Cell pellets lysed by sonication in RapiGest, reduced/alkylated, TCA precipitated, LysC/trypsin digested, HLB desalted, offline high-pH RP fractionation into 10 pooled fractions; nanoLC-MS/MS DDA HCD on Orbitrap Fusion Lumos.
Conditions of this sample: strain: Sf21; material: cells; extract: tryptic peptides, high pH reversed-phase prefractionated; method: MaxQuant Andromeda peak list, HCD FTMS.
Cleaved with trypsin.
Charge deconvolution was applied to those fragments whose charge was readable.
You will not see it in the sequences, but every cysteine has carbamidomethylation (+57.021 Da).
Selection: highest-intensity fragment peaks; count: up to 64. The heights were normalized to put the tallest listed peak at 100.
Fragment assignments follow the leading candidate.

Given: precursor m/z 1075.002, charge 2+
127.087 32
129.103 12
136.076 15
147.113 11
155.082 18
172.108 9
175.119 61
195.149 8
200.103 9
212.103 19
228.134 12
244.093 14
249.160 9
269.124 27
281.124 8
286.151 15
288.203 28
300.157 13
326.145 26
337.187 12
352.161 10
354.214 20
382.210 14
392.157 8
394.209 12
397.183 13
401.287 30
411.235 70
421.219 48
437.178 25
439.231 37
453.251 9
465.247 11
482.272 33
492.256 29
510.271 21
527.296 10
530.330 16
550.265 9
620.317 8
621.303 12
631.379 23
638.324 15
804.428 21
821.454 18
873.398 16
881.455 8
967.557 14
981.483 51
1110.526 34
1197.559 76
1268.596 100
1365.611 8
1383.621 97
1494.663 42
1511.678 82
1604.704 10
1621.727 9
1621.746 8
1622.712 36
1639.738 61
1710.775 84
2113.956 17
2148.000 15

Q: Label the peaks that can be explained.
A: y1 +R at 175.119; y2 +I at 288.203; y3 +I at 401.287; y4 +E at 530.330; y5 +T at 631.379; y6 +W(+3.99) at 821.454; y7 +C at 981.483; y8 +E at 1110.526; y9 +S at 1197.559; y10 +A at 1268.596; y11 +D at 1383.621; y12 +Q at 1511.678; y13 +Q at 1639.738; y14 +A at 1710.775; b2 +GP at 155.082; b3 +G at 212.103; b4 +G at 269.124; b5 +G at 326.145; b6 +L at 439.231; b7 +A at 510.271; b8 +Q at 638.324; y6-17 at 804.428; y11-18 at 1365.611; y12-17 at 1494.663; y13-18 at 1621.727; y13-17 at 1622.712; b6-18 at 421.219; b7-18 at 492.256; b8-18 at 620.317; b8-17 at 621.303; a2 at 127.087; a6 at 411.235; a7 at 482.272; AQ-28 internal at 172.108; AQ internal at 200.103; GGL internal at 228.134; QD internal at 244.093; PGGGL internal at 382.210

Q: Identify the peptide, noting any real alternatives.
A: GPGGGLAQQDASECW(+3.99)TEIIR, good, 90%